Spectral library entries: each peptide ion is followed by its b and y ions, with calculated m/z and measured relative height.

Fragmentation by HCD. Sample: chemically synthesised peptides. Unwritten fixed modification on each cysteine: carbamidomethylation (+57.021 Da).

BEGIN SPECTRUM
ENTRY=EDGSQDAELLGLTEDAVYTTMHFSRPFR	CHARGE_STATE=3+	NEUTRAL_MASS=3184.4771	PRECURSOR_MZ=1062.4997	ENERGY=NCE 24
175.119;4 y1,
245.077;4 b2,
302.098;2 b3,
389.130;5 b4,
419.240;1 y3,
473.754;2 y7(2+),
517.189;7 b5,
539.274;1 y8(2+),
589.798;2 y9(2+),
632.216;9 b6,
640.322;1 y10(2+),
703.253;8 b7,
721.854;5 y11(2+),
806.906;10 y13(2+),
832.296;10 b8,
864.420;3 y14(2+),
928.941;5 y15(2+),
945.380;12 b9,
979.465;23 y16(2+),
1036.007;14 y17(2+),
1058.464;11 b10,
1064.518;100 y18(2+),
1115.485;3 b11,
1121.060;48 y19(2+),
1177.602;32 y20(2+),
1178.589;59 y9,
1228.569;2 b12,
1242.123;17 y21(2+),
1277.642;13 y22(2+),
1279.636;4 y10,
1335.155;11 y23(2+),
1399.184;3 y24(2+)
END SPECTRUM

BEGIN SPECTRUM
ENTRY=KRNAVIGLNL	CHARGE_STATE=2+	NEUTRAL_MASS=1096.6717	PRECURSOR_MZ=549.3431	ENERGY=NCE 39
132.102;13 y1,
246.145;32 y2,
285.180;1 b5(2+),
285.203;2 b2,
341.722;5 b6(2+),
370.232;10 b7(2+),
426.774;5 b8(2+),
470.283;20 b4,
483.796;3 b9(2+),
569.352;63 b5,
682.436;35 b6,
739.457;100 b7,
852.541;37 b8,
966.584;17 b9
END SPECTRUM

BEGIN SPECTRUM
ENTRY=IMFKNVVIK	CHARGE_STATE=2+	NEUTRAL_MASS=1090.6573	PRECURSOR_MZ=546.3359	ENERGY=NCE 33
147.113;70 y1,
245.132;36 b2,
260.197;36 y2,
350.739;4 y6(2+),
359.265;9 y3,
367.207;3 b6(2+),
392.200;4 b3,
424.274;39 y7(2+),
458.334;7 y4,
489.794;52 y8(2+),
520.295;4 b4,
572.377;28 y5,
634.338;10 b5,
700.472;42 y6,
733.407;34 b6,
832.475;29 b7,
847.540;100 y7,
945.559;8 b8,
978.581;21 y8
END SPECTRUM